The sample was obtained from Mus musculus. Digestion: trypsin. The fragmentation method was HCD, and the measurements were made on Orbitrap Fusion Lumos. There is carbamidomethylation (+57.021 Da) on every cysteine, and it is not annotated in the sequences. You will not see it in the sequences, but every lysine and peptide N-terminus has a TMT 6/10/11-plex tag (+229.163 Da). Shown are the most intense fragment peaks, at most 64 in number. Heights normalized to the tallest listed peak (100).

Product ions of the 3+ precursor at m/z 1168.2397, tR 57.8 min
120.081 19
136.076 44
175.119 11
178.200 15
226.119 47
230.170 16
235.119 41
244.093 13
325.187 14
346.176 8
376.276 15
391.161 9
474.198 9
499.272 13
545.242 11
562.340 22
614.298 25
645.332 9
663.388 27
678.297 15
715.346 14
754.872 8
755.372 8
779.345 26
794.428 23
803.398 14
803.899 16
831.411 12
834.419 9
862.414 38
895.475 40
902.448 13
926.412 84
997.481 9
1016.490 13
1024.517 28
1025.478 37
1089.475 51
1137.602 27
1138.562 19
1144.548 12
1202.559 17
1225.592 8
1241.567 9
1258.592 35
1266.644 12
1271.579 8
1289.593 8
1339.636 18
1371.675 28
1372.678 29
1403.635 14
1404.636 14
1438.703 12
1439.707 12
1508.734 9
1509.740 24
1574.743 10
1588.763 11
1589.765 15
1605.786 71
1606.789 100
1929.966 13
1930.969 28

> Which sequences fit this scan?
AM(ox)DDTFYLSNVAPQVPHLNQNAWNNLER, probability 0.99

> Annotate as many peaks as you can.
- 120.081: immonium F
- 136.076: immonium Y
- 175.119: y1
- 230.170: cleaved tag
- 325.187: int PQV
- 499.272: b3-CH4SO
- 614.298: b4-CH4SO
- 645.332: y5
- 678.297: b4
- 715.346: b5-CH4SO
- 754.872: y12++
- 755.372: y12++ M+1
- 779.345: b5
- 803.398: y13++
- 803.899: y13++ M+1
- 831.411: y6
- 862.414: b6-CH4SO
- 902.448: y7
- 926.412: b6
- 1016.490: y8
- 1025.478: b7-CH4SO
- 1089.475: b7
- 1138.562: b8-CH4SO
- 1144.548: y9
- 1202.559: b8
- 1225.592: b9-CH4SO
- 1241.567: y10-NH3
- 1258.592: y10
- 1271.579: b9-H2O
- 1289.593: b9
- 1339.636: b10-CH4SO
- 1371.675: y11
- 1372.678: y11 M+1
- 1403.635: b10
- 1404.636: b10 M+1
- 1438.703: b11-CH4SO
- 1439.707: b11-CH4SO M+1
- 1508.734: y12
- 1509.740: b12-CH4SO
- 1588.763: y13-NH3
- 1589.765: y13-NH3 M+1
- 1605.786: y13
- 1606.789: b13-CH4SO
- 1929.966: y16
- 1930.969: b16-CH4SO

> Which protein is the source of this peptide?
Endonuclease G, mitochondrial (Endog, O08600), residues 151 to 178.

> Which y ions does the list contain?
y1, y5, y6, y7, y8, y9, y10, y11, y12, y13 and y16.